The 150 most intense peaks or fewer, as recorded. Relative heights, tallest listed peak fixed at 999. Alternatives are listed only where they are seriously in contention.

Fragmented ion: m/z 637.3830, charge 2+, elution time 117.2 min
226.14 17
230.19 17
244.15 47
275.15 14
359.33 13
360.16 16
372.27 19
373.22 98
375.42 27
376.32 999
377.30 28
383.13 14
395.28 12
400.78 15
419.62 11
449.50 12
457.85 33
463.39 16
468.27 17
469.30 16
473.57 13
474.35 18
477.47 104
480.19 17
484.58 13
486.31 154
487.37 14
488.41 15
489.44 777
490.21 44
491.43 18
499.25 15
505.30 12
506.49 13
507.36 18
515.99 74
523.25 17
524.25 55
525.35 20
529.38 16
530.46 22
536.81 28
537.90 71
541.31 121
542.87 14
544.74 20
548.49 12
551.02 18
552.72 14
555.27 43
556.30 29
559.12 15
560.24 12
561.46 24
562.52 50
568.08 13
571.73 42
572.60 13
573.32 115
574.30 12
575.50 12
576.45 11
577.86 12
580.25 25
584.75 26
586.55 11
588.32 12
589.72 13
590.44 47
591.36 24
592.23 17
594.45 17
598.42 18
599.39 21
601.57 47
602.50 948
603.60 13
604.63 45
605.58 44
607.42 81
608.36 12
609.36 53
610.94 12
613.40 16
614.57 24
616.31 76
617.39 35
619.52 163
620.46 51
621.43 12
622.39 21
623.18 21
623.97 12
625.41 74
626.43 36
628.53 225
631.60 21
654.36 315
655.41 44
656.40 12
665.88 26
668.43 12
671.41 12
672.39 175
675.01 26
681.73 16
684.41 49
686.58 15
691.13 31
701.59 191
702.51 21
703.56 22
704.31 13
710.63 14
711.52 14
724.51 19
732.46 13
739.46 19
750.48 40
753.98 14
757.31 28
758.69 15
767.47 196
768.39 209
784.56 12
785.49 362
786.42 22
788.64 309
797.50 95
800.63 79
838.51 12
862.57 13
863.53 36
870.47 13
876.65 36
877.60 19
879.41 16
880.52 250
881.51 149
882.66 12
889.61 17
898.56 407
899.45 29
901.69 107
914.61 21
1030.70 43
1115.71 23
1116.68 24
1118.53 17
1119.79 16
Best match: NEELSVLLK(tmt) [0.99]
Mods: a TMT 6/10/11-plex tag on K9 | Formula: C54[13C]4H101N12[15N]O18 | Calculated mass: 1272.7492 Da | Explained intensity: 64% | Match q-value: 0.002 | From protein: Protein CIP2A (CIP2A, Q8TCG1) | Location: 686-694
Annotated peaks: y1 = 376.32, y2 = 489.44, y3 = 602.50, y4 = 701.59, y5 = 788.64, y6 = 901.69, y7 = 1030.70, b2 = 244.15, b3 = 373.22, b4 = 486.31, b5 = 573.32, b6 = 672.39, b7 = 785.49, b8 = 898.56, b5-H2O = 555.27, b6-H2O = 654.36, b7-H2O = 767.47, b7-NH3 = 768.39, b8-H2O = 880.52, precursor-H2O 2+ = 628.53, y1 M+1 = 377.30, b4 M+1 = 487.37, b5 M+1 = 574.30, y3 M+1 = 603.60, y4 M+1 = 702.51, b7 M+1 = 786.42, b8 M+1 = 899.45

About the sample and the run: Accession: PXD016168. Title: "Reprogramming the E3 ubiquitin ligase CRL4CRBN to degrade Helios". The analysed material came from Homo sapiens. Experimental condition: run type: fraction series; strain: Jurkat; material: cells; health: T-cell acute lymphoblastic leukemia cell line; time: 4 hours; tmt channels: vehicle (DMSO) x3, ALV1 1 µM, ALV2 1 µM; fraction: 19. For digestion, trypsin was used. The fragmentation method was CID, and the measurements were made on Orbitrap Fusion Lumos. Expect fragment mass errors of up to 0.5 m/z.